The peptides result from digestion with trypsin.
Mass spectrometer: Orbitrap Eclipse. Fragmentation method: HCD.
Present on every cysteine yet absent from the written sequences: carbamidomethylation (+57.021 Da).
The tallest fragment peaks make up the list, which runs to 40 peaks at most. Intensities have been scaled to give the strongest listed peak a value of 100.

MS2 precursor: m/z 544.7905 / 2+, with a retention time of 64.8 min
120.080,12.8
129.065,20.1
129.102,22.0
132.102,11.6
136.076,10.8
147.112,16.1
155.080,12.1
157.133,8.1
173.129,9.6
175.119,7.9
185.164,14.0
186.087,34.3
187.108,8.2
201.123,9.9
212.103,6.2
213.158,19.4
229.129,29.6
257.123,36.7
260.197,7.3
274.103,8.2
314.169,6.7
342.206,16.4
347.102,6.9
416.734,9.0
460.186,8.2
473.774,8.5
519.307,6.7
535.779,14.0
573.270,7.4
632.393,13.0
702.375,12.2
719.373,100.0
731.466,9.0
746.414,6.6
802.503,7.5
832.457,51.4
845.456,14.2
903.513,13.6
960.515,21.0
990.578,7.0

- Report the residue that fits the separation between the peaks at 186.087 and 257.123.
  The spacing comes out at 71.036. That corresponds to alanine (A), residue mass 71.037.

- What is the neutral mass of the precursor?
  1087.566 Da, the result of (m/z minus 1.00728) times 2.

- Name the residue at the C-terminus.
  Lysine, written K.

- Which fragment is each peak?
  y(1)	147.112
y(2)	260.197
y(6)	719.373
y(7)	832.457
y(7)(2+)	416.734
y(9)	960.515
b(2)	129.065
b(3)	186.087
b(4)	257.123
y(1)-H2O	129.102
a(4)	229.129
parent-H2O(2+)	535.779
internal GCE	347.102
internal IGCE	460.186

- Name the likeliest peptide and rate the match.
  1. GAGAIGCELLK (prob. 99%)

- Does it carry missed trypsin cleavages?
  None present.

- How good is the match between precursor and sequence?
  Theory gives m/z 544.7921; the error is then -2.9 ppm.

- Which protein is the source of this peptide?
  Ubiquitin-like modifier-activating enzyme 1 (Uba1, G3IBG3), residues 475 to 485.